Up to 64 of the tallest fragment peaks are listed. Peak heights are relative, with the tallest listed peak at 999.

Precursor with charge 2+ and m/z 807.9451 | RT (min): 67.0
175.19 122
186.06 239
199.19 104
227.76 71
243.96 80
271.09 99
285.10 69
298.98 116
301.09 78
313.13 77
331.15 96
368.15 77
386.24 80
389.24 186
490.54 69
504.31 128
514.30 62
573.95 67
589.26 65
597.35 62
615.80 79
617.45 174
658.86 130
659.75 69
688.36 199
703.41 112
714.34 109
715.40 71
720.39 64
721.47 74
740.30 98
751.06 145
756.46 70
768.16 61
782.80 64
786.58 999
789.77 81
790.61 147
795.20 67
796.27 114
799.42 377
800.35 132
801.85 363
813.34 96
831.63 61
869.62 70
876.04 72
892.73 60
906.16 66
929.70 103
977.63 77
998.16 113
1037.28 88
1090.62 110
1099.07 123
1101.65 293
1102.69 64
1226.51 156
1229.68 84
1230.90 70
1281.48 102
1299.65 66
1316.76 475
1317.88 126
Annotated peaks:
y_12	1316.76
precursor-H2O²⁺	799.42
y_7	801.85
y_10	1101.65
b_2	186.06
y_6	688.36
y_3	389.24
y_5	617.45
b_12	1226.51
y_14²⁺	751.06
y_12²⁺	658.86
y_4	504.31
y_12 M+1	1317.88
y_1	175.19
b_3	298.98
b_8-H2O	796.27
y_8	929.70
a_3 or y_2-NH3	271.09
y_11	1229.68
b_4	386.24
b_4-H2O	368.15
y_10 M+1	1102.69
b_5	514.30
Interpretation: (carb)-AALSQGDKLAIDTIR
Chance of being right: 0.90
Modified residues: carbamylation on the N-terminus; Formula: C68H119N21O24; Theoretical neutral mass: 1613.8737 Da; Bonds covered: 12 of 14; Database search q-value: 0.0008; Protein: Transketolase (tkt, A0AAX3WE77); Protein positions: 10-24; Observed mass: 1613.876 Da

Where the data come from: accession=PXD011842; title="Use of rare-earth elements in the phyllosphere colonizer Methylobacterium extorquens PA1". The origin of the sample is Methylorubrum extorquens PA1. Experimental condition: strain: PA1; material: bacterial cells; setting: in planta (Arabidopsis thaliana phyllosphere). Peptides were produced with trypsin as the protease. The instrument in this experiment was Orbitrap Fusion; ions were fragmented by HCD. Low-resolution MS/MS; allow 0.5 m/z on fragment masses.